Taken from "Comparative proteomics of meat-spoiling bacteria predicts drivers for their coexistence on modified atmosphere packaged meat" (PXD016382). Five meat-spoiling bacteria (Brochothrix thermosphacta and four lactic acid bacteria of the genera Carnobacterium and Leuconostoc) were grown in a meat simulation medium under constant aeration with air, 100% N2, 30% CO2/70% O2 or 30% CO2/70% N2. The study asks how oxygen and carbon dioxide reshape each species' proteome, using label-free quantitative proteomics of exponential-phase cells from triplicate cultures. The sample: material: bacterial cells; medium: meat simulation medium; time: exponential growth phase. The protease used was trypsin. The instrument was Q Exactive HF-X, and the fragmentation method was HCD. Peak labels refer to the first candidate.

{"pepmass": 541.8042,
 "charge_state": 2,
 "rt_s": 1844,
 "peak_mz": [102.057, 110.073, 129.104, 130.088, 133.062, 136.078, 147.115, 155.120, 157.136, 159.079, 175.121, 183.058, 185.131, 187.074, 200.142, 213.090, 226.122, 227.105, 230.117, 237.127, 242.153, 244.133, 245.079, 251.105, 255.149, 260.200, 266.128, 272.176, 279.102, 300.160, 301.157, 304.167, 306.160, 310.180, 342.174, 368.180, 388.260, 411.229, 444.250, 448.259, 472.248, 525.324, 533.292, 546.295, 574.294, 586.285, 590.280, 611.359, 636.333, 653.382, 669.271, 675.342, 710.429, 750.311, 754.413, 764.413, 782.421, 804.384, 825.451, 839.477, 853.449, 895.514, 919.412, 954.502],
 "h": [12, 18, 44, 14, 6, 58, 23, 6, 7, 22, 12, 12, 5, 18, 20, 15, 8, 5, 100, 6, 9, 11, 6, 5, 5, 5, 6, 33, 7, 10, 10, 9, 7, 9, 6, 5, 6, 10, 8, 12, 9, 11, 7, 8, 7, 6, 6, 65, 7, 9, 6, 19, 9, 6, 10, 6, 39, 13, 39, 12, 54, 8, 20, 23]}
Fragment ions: [(175.121, "y1 +R"), (272.176, "y2 +P"), (611.359, "y5 +PIE"), (710.429, "y6 +V"), (839.477, "y7 +E"), (954.502, "y8 +D"), (244.133, "b2 +KD"), (472.248, "b4 +EV"), (255.149, "y2-NH3"), (226.122, "b2-H2O"), (227.105, "b2-NH3"), (444.250, "a4"), (533.292, "prec-NH3++"), (102.057, "immonium E")]
Likeliest peptide: KDEVPIEPR (99%)
Modifications: none; Formula: C47H79N13O16; Monoisotopic mass: 1081.5768 Da; Error: +15.8 ppm; Protein match: Citrate synthase (citZ, A0A1D2KCE5); Position in protein: 140-148; Organism: Brochothrix thermosphacta; Measured neutral mass: 1081.594 Da; Residues the ladder does not order: P5-E7